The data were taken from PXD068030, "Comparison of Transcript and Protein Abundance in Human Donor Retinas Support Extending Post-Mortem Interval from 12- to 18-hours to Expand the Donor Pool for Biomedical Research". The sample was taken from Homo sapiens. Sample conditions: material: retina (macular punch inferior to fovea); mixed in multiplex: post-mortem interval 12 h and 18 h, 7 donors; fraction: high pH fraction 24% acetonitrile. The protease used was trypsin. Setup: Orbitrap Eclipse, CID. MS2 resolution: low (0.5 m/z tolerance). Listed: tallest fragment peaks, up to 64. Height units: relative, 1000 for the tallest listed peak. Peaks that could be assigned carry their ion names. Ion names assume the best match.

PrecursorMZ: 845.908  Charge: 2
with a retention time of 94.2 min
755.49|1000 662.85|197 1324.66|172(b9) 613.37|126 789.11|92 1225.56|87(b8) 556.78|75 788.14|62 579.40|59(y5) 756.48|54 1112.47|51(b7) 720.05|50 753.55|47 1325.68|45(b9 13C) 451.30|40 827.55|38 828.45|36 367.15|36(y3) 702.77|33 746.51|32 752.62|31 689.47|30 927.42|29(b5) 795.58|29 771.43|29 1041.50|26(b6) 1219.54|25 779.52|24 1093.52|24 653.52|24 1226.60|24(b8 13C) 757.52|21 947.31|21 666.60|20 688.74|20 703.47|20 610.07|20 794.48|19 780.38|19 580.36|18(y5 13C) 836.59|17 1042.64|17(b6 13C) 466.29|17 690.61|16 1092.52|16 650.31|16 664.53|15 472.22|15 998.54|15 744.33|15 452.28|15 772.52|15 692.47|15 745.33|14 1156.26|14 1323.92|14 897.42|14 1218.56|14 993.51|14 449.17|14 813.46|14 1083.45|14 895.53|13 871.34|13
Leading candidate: (tmtpro)-NDDFMNALVNAY (confidence 0.90)
Modifications: a TMTpro tag on the N-terminus
Molecular formula: C68[13C]7H112N16[15N]2O24S
Intensity explained: 18%
Bond coverage: 5 of 11
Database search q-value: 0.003
Measured neutral mass: 1689.801 Da